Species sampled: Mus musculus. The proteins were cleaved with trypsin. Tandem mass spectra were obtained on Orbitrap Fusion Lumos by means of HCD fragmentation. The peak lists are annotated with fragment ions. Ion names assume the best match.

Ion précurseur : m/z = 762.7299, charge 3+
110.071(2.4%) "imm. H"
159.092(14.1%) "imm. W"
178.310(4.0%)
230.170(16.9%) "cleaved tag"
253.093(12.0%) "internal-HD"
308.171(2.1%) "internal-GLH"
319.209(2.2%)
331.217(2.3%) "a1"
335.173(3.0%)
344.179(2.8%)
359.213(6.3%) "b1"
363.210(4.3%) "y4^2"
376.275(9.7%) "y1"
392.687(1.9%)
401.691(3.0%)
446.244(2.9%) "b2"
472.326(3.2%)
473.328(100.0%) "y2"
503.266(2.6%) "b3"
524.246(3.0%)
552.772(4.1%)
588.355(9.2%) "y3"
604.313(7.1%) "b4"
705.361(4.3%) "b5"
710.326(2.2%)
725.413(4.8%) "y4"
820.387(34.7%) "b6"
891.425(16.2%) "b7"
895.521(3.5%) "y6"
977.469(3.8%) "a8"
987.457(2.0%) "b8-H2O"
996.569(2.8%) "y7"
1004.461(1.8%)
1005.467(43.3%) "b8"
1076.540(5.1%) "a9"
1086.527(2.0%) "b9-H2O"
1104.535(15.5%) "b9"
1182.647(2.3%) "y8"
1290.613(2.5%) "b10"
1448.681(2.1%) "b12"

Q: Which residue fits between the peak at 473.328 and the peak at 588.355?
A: Gap 115.027: aspartate (D), residue mass 115.027.

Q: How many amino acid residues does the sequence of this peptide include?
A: Its length is 17 residues.

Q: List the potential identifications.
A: {"(+229.16)-ESGTTDANVWTGLHDPK(+229.16)": "99%"}